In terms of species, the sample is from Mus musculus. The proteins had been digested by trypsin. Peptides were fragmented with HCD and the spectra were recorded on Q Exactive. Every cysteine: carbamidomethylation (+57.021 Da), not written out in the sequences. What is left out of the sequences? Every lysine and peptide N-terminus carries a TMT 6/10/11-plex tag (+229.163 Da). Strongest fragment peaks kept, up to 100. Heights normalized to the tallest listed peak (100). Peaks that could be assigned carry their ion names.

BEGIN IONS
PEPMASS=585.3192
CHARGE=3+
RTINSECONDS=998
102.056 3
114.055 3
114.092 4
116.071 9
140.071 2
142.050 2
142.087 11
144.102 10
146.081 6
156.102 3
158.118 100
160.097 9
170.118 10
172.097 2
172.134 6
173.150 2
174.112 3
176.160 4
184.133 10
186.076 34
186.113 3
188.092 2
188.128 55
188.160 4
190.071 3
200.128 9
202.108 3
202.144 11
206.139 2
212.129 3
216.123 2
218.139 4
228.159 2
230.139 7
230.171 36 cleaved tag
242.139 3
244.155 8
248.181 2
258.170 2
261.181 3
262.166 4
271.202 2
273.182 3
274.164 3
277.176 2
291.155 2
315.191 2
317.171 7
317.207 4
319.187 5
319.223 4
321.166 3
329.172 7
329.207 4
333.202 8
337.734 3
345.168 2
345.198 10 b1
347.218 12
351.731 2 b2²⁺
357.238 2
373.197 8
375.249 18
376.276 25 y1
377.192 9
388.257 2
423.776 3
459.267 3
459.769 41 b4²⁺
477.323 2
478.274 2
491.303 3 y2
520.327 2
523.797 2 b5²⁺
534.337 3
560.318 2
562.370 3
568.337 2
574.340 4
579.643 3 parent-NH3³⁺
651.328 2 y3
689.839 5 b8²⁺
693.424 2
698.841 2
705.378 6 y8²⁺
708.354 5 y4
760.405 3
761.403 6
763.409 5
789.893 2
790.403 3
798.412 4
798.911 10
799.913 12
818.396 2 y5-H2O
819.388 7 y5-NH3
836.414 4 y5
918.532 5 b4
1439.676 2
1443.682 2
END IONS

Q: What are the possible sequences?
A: DKTDQGCDK, probability 99%

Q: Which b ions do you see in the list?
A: b1, b2, b4, b5 and b8.